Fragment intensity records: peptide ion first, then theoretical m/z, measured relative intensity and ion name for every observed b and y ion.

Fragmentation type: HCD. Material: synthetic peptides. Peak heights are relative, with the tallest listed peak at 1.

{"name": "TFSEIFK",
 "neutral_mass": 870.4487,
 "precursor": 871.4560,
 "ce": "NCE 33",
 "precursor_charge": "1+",
 "msms": [[465.1980, 1.00, "b4"], [294.1812, 0.85, "y2"], [249.1234, 0.72, "b2"], [407.2653, 0.43, "y3"], [336.1554, 0.32, "b3"], [623.3399, 0.29, "y5"], [147.1128, 0.26, "y1"], [578.2820, 0.24, "b5"], [536.3079, 0.11, "y4"], [770.4083, 0.06, "y6"]]}

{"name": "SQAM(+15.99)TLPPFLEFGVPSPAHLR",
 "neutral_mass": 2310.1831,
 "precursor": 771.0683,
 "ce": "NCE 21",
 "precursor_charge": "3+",
 "msms": [[832.4514, 1.00, "y15^2"], [777.4366, 0.51, "y7"], [648.3021, 0.22, "b6"], [1048.5535, 0.22, "y19^2"], [216.0979, 0.18, "b2"], [939.5173, 0.18, "y17^2"], [389.2219, 0.14, "y7^2"], [888.9934, 0.13, "y16^2"], [1013.0350, 0.12, "y18^2"], [287.1350, 0.08, "b3"], [434.1704, 0.06, "b4"], [933.5265, 0.06, "y9"], [438.7561, 0.02, "y8^2"], [535.2181, 0.02, "b5"], [540.8011, 0.02, "y10^2"], [593.3518, 0.02, "y5"], [783.9250, 0.02, "y14^2"], [876.5050, 0.02, "y8"], [989.4761, 0.02, "b9"], [1080.5948, 0.02, "y10"], [605.3224, 0.01, "y11^2"], [1102.5602, 0.01, "b10"], [1231.6028, 0.01, "b11"], [1435.6926, 0.01, "b13"], [1534.7610, 0.01, "b14"]]}

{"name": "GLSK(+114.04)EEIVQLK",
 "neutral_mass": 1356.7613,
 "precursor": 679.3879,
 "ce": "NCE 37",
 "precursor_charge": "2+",
 "msms": [[147.1128, 1.00, "y1"], [260.1969, 0.96, "y2"], [858.4931, 0.94, "y7"], [487.3239, 0.68, "y4"], [388.2554, 0.63, "y3"], [729.4505, 0.50, "y6"], [171.1128, 0.34, "b2"], [600.4079, 0.33, "y5"], [1187.6631, 0.21, "y9"], [550.8192, 0.19, "y8^2"], [871.4520, 0.19, "b7"], [970.5204, 0.16, "b8"], [1100.6310, 0.13, "y8"], [258.1448, 0.12, "b3"], [758.3679, 0.10, "b6"], [629.3253, 0.09, "b5"], [500.2827, 0.06, "b4"]]}

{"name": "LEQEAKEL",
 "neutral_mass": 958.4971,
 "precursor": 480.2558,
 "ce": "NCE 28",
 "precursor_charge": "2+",
 "msms": [[132.1019, 1.00, "y1"], [828.4098, 0.91, "b7"], [699.3672, 0.58, "b6"], [717.3777, 0.55, "y6"], [243.1339, 0.28, "b2"], [589.3192, 0.14, "y5"], [414.7085, 0.11, "b7^2"]]}

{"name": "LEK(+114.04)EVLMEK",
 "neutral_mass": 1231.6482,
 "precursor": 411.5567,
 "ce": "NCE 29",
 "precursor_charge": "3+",
 "msms": [[407.1959, 1.00, "y3"], [520.2800, 0.95, "y4"], [276.1554, 0.51, "y2"], [147.1128, 0.49, "y1"], [243.1339, 0.30, "b2"], [619.3484, 0.23, "y5"], [748.3909, 0.20, "y6"], [614.3144, 0.16, "b4"], [713.3828, 0.13, "b5"], [485.2718, 0.11, "b3"], [260.6436, 0.07, "y4^2"], [307.6609, 0.04, "b4^2"], [495.7681, 0.04, "y7^2"], [204.1016, 0.02, "y3^2"], [479.2573, 0.02, "b7^2"]]}

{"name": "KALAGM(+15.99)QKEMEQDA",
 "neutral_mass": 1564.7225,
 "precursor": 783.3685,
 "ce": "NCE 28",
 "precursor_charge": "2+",
 "msms": [[738.8447, 1.00, "b13^2"], [681.3312, 0.46, "b12^2"], [333.1405, 0.17, "y3"], [384.2605, 0.17, "b4"], [1233.5966, 0.15, "b11"], [313.2234, 0.13, "b3"], [617.3019, 0.13, "b11^2"], [1182.4766, 0.11, "y10"], [1104.5540, 0.10, "b10"], [844.4709, 0.09, "b8"], [1253.5137, 0.09, "y11"], [973.5135, 0.08, "b9"], [716.3760, 0.07, "b7"], [205.0819, 0.06, "y2"], [593.2236, 0.06, "y5"], [850.3611, 0.06, "y7"], [200.1394, 0.05, "b2"], [462.1831, 0.05, "y4"], [552.7806, 0.05, "b10^2"], [978.4197, 0.05, "y8"], [588.3174, 0.04, "b6"], [441.2820, 0.03, "b5"], [683.8025, 0.03, "y12^2"], [722.2662, 0.03, "y6"], [1366.5978, 0.03, "y12"], [487.2604, 0.02, "b9^2"], [719.3210, 0.02, "y13^2"], [1125.4551, 0.02, "y9"], [1437.6349, 0.02, "y13"]]}